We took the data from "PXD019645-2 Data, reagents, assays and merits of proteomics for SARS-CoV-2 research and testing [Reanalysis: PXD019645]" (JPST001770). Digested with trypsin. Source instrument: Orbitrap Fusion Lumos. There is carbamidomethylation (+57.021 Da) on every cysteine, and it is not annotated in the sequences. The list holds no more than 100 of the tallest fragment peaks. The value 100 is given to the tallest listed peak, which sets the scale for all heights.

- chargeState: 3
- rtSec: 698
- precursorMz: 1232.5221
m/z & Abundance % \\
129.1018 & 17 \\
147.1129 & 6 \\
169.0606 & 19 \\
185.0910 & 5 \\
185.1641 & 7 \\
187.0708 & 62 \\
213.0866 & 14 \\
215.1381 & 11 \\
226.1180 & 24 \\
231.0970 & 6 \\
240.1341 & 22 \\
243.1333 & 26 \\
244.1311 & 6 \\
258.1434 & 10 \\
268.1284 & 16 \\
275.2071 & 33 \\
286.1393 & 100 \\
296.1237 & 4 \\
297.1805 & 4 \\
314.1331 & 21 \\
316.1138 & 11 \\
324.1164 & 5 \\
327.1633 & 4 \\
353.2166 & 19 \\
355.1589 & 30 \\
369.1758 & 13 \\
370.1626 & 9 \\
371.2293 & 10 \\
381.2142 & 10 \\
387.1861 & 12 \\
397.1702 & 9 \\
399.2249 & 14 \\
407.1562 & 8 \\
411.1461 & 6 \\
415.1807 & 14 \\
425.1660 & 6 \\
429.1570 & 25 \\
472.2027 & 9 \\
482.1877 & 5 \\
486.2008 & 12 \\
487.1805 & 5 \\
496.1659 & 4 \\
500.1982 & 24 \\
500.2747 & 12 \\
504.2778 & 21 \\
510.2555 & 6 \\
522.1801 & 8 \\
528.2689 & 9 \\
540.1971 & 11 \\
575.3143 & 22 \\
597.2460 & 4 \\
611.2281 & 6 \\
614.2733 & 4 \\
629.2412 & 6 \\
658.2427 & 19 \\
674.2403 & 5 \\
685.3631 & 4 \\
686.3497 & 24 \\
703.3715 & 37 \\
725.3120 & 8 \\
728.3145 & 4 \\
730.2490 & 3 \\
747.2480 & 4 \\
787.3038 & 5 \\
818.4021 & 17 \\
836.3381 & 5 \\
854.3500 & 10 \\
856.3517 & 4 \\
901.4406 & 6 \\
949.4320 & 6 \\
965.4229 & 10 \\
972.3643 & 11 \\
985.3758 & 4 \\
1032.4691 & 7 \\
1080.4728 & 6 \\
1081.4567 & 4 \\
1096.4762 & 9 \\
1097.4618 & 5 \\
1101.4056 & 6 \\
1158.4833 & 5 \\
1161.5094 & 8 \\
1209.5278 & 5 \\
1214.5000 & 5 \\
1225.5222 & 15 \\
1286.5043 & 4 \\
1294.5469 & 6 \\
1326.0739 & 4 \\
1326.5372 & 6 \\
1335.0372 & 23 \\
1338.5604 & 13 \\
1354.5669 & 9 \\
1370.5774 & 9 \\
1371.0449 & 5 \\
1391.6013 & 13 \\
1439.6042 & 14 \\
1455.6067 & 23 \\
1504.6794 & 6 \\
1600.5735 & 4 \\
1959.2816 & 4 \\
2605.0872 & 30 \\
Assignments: 147.1129 [y1 +K]; 275.2071 [y2 +K]; 504.2778 [y4 +ND]; 575.3143 [y5 +A]; 703.3715 [y6 +Q]; 818.4021 [y7 +D]; 949.4320 [y8 +M]; 1096.4762 [y9 +M[+15.9949]]; 1225.5222 [y10 +E]; 1354.5669 [y11 +E]; 1455.6067 [y12 +T]; 728.3145 [y12++]; 1335.0372 [y23++]; 1370.5774 [y24++ +A]; 187.0708 [b2 +EG]; 286.1393 [b3 +V]; 399.2249 [b4 +I]; 528.2689 [b5 +E]; 129.1018 [y1-H2O]; 244.1311 [y4-NH3++]; 685.3631 [y6-H2O]; 686.3497 [y6-NH3]; 2605.0872 [y23-CH4SO]; 1326.5372 [y23-NH3++]; 169.0606 [b2-H2O]; 268.1284 [b3-H2O]; 381.2142 [b4-H2O]; 510.2555 [b5-H2O]; 258.1434 [a3]; 371.2293 [a4]; 500.2747 [a5]; 185.0910 [internal PD-CO]; 213.0866 [internal PD]; 215.1381 [internal IT]; 226.1180 [internal PQ]; 231.0970 [internal TE]; 243.1333 [internal IE]; 296.1237 [internal PDT-H2O]; 314.1331 [internal PDT]; 355.1589 [internal PQE]; 486.2008 [internal PQEM]; 500.1982 [internal PDTDA]
First choice: EGVIEPDTDAPQEMGDENAEITEEM[+15.9949]MDQANDKK - 0.75 or EGVIEPDTDAPQEMGDENAEITEEMM[+15.9949]DQANDKK - 0.20
The peaks do not settle the modification site.